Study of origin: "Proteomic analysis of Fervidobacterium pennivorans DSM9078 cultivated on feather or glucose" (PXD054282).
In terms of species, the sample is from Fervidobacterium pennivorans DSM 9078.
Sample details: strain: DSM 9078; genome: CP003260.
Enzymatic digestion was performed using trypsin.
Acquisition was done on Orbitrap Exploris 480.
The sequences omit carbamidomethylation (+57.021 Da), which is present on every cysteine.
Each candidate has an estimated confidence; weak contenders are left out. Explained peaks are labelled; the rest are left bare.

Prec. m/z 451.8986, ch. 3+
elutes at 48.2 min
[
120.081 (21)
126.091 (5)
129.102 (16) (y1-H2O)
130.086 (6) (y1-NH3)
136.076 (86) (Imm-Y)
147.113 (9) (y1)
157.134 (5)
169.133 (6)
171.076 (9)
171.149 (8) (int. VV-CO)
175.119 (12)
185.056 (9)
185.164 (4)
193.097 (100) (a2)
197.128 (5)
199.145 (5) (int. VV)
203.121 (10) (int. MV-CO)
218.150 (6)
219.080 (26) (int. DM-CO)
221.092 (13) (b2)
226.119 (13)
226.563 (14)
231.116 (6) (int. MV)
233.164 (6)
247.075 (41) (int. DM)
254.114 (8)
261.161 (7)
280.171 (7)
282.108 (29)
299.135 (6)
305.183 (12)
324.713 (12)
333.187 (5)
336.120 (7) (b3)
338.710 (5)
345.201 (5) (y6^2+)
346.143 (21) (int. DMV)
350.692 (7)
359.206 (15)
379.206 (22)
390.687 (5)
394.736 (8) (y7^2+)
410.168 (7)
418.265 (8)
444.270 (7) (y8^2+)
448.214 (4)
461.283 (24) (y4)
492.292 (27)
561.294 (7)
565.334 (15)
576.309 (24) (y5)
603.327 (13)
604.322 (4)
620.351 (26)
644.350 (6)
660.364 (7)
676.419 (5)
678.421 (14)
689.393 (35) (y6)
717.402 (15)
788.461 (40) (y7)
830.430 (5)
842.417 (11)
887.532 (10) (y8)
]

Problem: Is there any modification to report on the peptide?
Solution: No reportable modification.

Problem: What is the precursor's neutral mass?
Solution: 1352.674 Da, from (m/z − 1.00728) × 3.

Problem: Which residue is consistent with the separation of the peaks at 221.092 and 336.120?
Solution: Difference 115.028, in line with aspartate (D) (residue mass 115.027).

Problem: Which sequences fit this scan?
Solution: GYDMVVLDTGRK (almost certain)
Likely co-fragmented peptide: HKLTPVIFLSAK (3+, m/z 451.95): 218.150 (y2) | 305.183 (y3) | 418.265 (y4) | 565.334 (y5) | 676.419 (b6) | 678.421 (y6)